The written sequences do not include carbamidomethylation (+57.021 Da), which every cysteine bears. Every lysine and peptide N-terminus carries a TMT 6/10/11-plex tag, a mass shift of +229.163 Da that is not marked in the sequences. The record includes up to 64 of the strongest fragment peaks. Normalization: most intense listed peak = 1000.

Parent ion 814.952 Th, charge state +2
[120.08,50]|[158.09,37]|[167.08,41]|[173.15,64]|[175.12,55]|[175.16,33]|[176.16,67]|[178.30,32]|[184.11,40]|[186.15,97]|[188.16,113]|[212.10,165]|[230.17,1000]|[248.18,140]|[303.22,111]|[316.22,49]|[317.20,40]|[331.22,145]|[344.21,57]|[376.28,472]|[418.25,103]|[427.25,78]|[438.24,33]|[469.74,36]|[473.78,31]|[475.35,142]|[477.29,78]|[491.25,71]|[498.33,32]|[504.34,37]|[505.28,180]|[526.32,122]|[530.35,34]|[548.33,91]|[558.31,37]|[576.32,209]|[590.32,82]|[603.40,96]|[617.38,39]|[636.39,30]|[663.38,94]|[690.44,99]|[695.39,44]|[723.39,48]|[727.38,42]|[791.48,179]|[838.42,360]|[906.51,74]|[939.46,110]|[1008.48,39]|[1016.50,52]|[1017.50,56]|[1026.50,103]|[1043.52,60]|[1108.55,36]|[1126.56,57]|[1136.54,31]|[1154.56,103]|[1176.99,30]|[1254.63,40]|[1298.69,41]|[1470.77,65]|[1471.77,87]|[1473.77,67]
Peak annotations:
376.28 y1
475.35 y2
603.40 y3
690.44 y4
791.48 y5
906.51 y6
1298.69 y10
331.22 b1
418.25 b2
505.28 b3
576.32 b4
723.39 b5
838.42 b6
939.46 b7
1026.50 b8
1154.56 b9
558.31 b4-H2O
1008.48 b8-H2O
1136.54 b9-H2O
303.22 a1
477.29 a3
548.33 a4
695.39 a5
1126.56 a9
120.08 imm(F)
230.17 whole tag
Hits:
1) TSSAFDTSQVK (prob. 0.99)
Modified residues: only the fixed ones | Calculated mass: 1627.8823 Da | Backbone bonds with an ion: 10 of 10 | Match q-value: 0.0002 | Taxon: Mus musculus | Neutral mass: 1627.889 Da

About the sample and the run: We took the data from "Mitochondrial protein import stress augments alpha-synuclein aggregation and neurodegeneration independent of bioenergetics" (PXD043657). Source species: Mus musculus. The sample: material: spinal cord, Triton X-100 insoluble fraction; extract: 0.5% Triton X-100 insoluble fraction. Digest: trypsin. Analysis was carried out on Orbitrap Fusion Lumos.